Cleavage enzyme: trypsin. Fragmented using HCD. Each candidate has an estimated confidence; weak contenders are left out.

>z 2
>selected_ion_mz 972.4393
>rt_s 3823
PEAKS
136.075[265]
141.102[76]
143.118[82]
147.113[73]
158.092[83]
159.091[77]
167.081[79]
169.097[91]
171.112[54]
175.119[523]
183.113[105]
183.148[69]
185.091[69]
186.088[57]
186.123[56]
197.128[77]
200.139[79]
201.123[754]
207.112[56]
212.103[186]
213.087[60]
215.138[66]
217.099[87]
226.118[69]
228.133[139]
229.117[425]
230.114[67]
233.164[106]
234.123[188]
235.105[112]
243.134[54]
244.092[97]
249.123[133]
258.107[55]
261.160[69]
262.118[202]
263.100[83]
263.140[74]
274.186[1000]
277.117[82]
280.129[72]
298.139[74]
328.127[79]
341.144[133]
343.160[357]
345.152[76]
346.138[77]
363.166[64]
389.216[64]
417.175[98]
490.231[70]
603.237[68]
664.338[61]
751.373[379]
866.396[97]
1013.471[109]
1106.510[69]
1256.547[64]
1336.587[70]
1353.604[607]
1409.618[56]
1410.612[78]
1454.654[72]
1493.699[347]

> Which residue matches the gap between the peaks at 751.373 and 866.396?
The peaks are 115.023 apart, matching aspartate (D) with residue mass 115.027.

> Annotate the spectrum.
158.092 = y1-NH3; 175.119 = y1; 200.139 = LN-CO internal; 201.123 = a2; 207.112 = SF-CO internal; 212.103 = PN internal; 217.099 = SF-H2O internal; 228.133 = LN internal; 229.117 = b2; 234.123 = NF-CO internal; 235.105 = SF internal; 244.092 = NE internal; 249.123 = FT internal; 262.118 = NF internal; 263.100 = FD internal; 274.186 = y2; 277.117 = EF internal; 341.144 = PNE internal; 343.160 = b3; 345.152 = NFT-H2O internal; 363.166 = NFT internal; 389.216 = y3; 490.231 = b4; 603.237 = PNEFD internal; 664.338 = y5; 751.373 = y6; 866.396 = y7; 1013.471 = y8; 1256.547 = y10; 1336.587 = y11-NH3; 1353.604 = y11; 1454.654 = y12

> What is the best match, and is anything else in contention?
DLNFTPNEFDSFQDVR (confidence 99%)

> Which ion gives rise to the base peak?
The peak at m/z 274.186 is y2: the last 2 residues (VR), charge 1+.

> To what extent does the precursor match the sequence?
A theoretical m/z of 972.4421 puts the error at -2.9 ppm.